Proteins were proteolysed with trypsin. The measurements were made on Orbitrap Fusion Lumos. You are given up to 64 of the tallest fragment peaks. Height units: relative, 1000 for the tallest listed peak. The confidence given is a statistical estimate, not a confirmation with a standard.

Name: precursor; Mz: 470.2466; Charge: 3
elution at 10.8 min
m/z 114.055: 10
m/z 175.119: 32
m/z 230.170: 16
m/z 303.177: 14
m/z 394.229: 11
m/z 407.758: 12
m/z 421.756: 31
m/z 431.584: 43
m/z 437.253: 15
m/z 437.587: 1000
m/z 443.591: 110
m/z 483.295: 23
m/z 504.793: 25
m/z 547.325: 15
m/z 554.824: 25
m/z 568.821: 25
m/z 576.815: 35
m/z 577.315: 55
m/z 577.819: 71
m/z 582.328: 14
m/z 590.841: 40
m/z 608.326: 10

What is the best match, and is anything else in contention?
- [Acetyl]-ASQK[TMT6plex]RPS[Phospho]QR	highly likely, 90%
- [Acetyl]-AS[Phospho]QK[TMT6plex]RPSQR	less likely, 10%
Same sequence; the site is what is uncertain.

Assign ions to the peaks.
m/z 175.12: y(1)
m/z 303.18: y(2)
m/z 114.06: b(1)
m/z 421.76: b(5)++
m/z 504.79: b(7)-H3PO4++
m/z 568.82: b(8)-H3PO4++
m/z 437.59: precursor-H3PO4+++
m/z 230.17: intact tag